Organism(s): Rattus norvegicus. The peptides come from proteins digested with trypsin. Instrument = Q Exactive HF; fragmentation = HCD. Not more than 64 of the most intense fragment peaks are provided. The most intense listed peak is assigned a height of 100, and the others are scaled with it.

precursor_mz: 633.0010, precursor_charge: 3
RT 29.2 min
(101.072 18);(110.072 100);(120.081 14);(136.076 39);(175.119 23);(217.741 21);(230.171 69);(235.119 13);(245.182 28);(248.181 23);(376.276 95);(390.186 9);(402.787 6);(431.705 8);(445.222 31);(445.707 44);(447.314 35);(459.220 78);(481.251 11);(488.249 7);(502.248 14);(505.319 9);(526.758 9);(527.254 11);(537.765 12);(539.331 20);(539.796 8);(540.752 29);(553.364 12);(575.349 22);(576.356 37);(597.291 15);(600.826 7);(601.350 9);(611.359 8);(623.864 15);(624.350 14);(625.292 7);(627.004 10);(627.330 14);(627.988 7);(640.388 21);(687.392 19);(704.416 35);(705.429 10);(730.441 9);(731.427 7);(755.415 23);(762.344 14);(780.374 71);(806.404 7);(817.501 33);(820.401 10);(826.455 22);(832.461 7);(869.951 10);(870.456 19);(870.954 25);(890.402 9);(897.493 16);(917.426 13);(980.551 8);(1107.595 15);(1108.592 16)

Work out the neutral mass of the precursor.
The m/z less the proton mass (1.00728), all multiplied by 3, is 1895.981 Da.

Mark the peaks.
110.072 = immonium H, 376.276 = y1, 459.220 = b6++, 780.374 = b5, 230.171 = tag ion, 136.076 = immonium Y, 576.356 = y3, 704.416 = y4, 447.314 = y2, 817.501 = y5, 540.752 = b7++, 687.392 = y4-NH3, 101.072 = immonium Q, 597.291 = b8++, 627.330 = prec-NH3+++, 917.426 = b6, 627.004 = prec-H2O+++

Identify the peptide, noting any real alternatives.
[TMT6plex]-NYSADHYLQEAK[TMT6plex] (99%)

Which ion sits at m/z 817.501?
That peak, m/z 817.501, is y5: the last 5 residues (LQEAK), charge 1+.